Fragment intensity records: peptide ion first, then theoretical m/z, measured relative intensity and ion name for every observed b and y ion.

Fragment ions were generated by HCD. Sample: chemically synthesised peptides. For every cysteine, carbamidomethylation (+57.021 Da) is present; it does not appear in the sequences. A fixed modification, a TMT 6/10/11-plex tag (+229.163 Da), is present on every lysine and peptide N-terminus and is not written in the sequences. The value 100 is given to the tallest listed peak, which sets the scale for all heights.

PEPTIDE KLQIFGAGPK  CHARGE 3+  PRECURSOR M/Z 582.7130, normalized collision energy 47
[237.168,7] (y(2)++),[265.679,2] (y(3)++),[294.218,33] (b(1)++),
[350.760,37] (b(2)++),[376.276,32] (y(1)+),[414.789,100] (b(3)++),
[471.331,15] (b(4)++),[473.328,35] (y(2)+),[530.350,36] (y(3)+),
[544.865,9] (b(5)++),[573.376,13] (b(6)++),[587.428,26] (b(1)+),
[601.387,14] (y(4)+),[608.895,3] (b(7)++),[637.405,2] (b(8)++),
[658.409,26] (y(5)+),[700.512,12] (b(2)+),[805.477,14] (y(6)+),
[828.571,19] (b(3)+),[918.561,3] (y(7)+),[941.655,4] (b(4)+),
[1046.620,1] (y(8)+),[1088.723,1] (b(5)+),[1145.745,3] (b(6)+)

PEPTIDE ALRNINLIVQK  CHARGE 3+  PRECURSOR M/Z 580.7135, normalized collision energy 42
[252.671,2] (y(2)++),[285.700,25] (b(3)++),[301.207,17] (b(1)+),
[302.205,4] (y(3)++),[342.721,24] (b(4)++),[376.276,87] (y(1)+),
[399.263,7] (b(5)++),[414.291,18] (b(2)+),[415.289,2] (y(5)++),
[456.285,100] (b(6)++),[504.334,89] (y(2)+),[512.827,69] (b(7)++),
[569.369,47] (b(8)++),[570.393,8] (b(3)+),[603.403,90] (y(3)+),
[618.903,15] (b(9)++),[682.932,6] (b(10)++),[684.435,3] (b(4)+),
[716.487,27] (y(4)+),[720.467,2] (y(10)++),[797.519,2] (b(5)+),
[829.571,7] (y(5)+),[911.562,15] (b(6)+),[943.614,6] (y(6)+),
[1024.646,14] (b(7)+),[1056.698,2] (y(7)+),[1137.731,10] (b(8)+),
[1170.741,2] (y(8)+),[1236.799,6] (b(9)+),[1364.858,2] (b(10)+)

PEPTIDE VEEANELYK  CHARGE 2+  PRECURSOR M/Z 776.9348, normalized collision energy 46
[329.239,88] (b(1)+),[376.276,58] (y(1)+),[458.281,100] (b(2)+),
[539.339,37] (y(2)+),[587.324,91] (b(3)+),[652.423,14] (y(3)+),
[658.361,46] (b(4)+),[772.404,56] (b(5)+),[781.466,4] (y(4)+),
[895.509,3] (y(5)+),[901.446,33] (b(6)+),[966.546,3] (y(6)+),
[1014.531,4] (b(7)+)

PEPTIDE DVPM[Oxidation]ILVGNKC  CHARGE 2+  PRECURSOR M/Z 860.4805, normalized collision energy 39
[179.048,2] (y(1)+),[345.197,100] (b(1)+),[444.266,34] (b(2)+),
[536.306,7] (y(2)+),[541.318,5] (b(3)+),[650.349,4] (y(3)+),
[688.354,2] (b(4)+),[707.371,21] (y(4)+),[801.438,1] (b(5)+),
[806.439,11] (y(5)+),[919.523,7] (y(6)+),[1032.607,3] (y(7)+)

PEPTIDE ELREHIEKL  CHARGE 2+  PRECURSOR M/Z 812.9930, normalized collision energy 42
[359.213,91] (b(1)+),[472.297,38] (b(2)+),[489.360,100] (y(2)+),
[568.817,36] (b(7)++),[577.348,36] (y(7)++),[618.402,92] (y(3)+),
[628.398,65] (b(3)+),[633.890,93] (y(8)++),[731.486,56] (y(4)+),
[747.446,41] (b(8)++),[757.441,37] (b(4)+),[868.545,60] (y(5)+),
[997.588,43] (y(6)+),[1136.626,59] (b(7)+)

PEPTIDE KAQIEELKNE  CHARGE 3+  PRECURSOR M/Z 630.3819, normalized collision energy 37
[148.060,4] (y(1)+),[262.103,4] (y(2)+),[294.218,21] (b(1)++),
[329.736,20] (b(2)++),[393.766,100] (b(3)++),[450.308,26] (b(4)++),
[514.829,47] (b(5)++),[579.350,66] (b(6)++),[587.428,9] (b(1)+),
[619.361,31] (y(3)+),[635.892,23] (b(7)++),[658.465,7] (b(2)+),
[732.445,20] (y(4)+),[786.524,14] (b(3)+),[814.521,2] (b(8)++),
[861.488,19] (y(5)+),[899.608,4] (b(4)+),[990.531,20] (y(6)+),
[1028.651,8] (b(5)+),[1103.615,15] (y(7)+),[1157.693,11] (b(6)+),
[1231.673,2] (y(8)+),[1270.777,3] (b(7)+),[1302.710,5] (y(9)+)

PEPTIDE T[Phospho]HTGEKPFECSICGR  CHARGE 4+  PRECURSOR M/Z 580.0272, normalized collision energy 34
[175.119,29] (y(1)+),[196.589,4] (y(3)++),[232.140,16] (y(2)+),
[253.131,6] (y(4)++),[274.625,30] (b(2)++),[325.149,22] (b(3)++),
[353.660,8] (b(4)++),[376.663,11] (y(6)++),[392.171,96] (y(3)+),
[398.209,56] (b(6)+++),[411.184,12] (b(1)+),[418.181,25] (b(5)++),
[430.560,19] (b(7)+++),[479.583,14] (b(8)+++),[505.255,62] (y(4)+),
[522.597,29] (b(9)+++),[548.243,7] (b(2)+),[563.244,40] (y(9)++),
[575.941,7] (b(10)+++),[592.287,100] (y(5)+),[596.810,94] (b(6)++),
[718.871,7] (b(8)++),[741.873,24] (y(10)++),[752.318,86] (y(6)+),
[783.392,21] (b(9)++),[806.395,13] (y(11)++),[834.905,53] (y(12)++),
[881.360,50] (y(7)+),[885.429,12] (y(13)++),[1028.429,24] (y(8)+),
[1125.482,32] (y(9)+)

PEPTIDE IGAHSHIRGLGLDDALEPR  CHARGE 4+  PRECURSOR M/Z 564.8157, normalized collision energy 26
[175.119,11] (y(1)+),[257.653,4] (y(4)++),[272.172,100] (y(2)+),
[293.171,2] (y(5)++),[304.690,17] (b(4)++),[343.254,4] (b(1)+),
[348.206,10] (b(5)++),[367.887,1] (b(8)+++),[386.895,1] (b(9)+++),
[400.276,4] (b(2)+),[401.214,27] (y(3)+),[416.735,4] (b(6)++),
[424.589,2] (b(10)+++),[443.596,12] (b(11)+++),[471.313,33] (b(3)+),
[473.277,2] (b(7)++),[481.291,8] (b(12)+++),[514.298,53] (y(4)+),
[519.633,35] (b(13)+++),[521.286,5] (y(14)+++),[550.297,6] (y(15)+++),
[551.328,3] (b(8)++),[557.976,79] (b(14)+++),[581.655,31] (b(15)+++),
[585.336,34] (y(5)+),[595.983,3] (y(16)+++),[608.372,16] (b(4)+),
[619.349,5] (b(16)+++),[636.380,6] (b(10)++),[662.364,7] (b(17)+++),
[664.891,35] (b(11)++),[695.404,8] (b(5)+),[700.362,31] (y(6)+),
[712.896,16] (y(13)++),[721.433,16] (b(12)++),[778.947,18] (b(13)++),
[781.426,20] (y(14)++),[815.389,21] (y(7)+),[824.942,29] (y(15)++),
[836.460,62] (b(14)++),[871.979,44] (b(15)++),[928.521,8] (b(16)++),
[985.495,2] (y(9)+),[1155.600,2] (y(11)+)

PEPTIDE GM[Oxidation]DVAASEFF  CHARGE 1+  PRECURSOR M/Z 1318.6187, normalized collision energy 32
[166.086,2] (y(1)+),[287.192,16] (b(1)+),[313.155,4] (y(2)+),
[434.227,9] (b(2)+),[549.254,100] (b(3)+),[648.322,53] (b(4)+),
[719.360,62] (b(5)+),[790.397,53] (b(6)+),[877.429,24] (b(7)+),
[1006.471,49] (b(8)+),[1153.540,20] (b(9)+)

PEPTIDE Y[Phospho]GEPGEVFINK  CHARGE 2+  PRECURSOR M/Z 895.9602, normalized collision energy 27
[376.276,38] (y(1)+),[473.200,20] (b(1)+),[490.319,41] (y(2)+),
[530.221,6] (b(2)+),[566.832,2] (y(8)++),[603.403,20] (y(3)+),
[659.264,100] (b(3)+),[750.471,24] (y(4)+),[756.317,2] (b(4)+),
[813.338,4] (b(5)+),[849.540,13] (y(5)+),[942.381,19] (b(6)+),
[978.582,4] (y(6)+),[1035.604,2] (y(7)+),[1041.449,15] (b(7)+),
[1132.656,46] (y(8)+),[1188.518,8] (b(8)+),[1301.602,10] (b(9)+),
[1318.720,6] (y(10)+),[1415.645,6] (b(10)+)

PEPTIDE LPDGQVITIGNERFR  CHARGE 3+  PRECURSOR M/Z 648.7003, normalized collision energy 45
[175.119,25] (y(1)+),[239.648,6] (y(3)++),[304.169,3] (y(4)++),
[322.187,19] (y(2)+),[343.254,100] (b(1)+),[478.288,7] (y(3)+),
[496.767,6] (y(8)++),[555.334,49] (b(3)+),[602.844,4] (y(10)++),
[612.355,34] (b(4)+),[695.383,16] (y(12)++),[721.374,3] (y(5)+),
[740.414,85] (b(5)+),[778.395,11] (y(6)+),[801.423,9] (y(14)++),
[839.482,23] (b(6)+),[891.480,4] (y(7)+),[992.527,12] (y(8)+),
[1105.611,6] (y(9)+)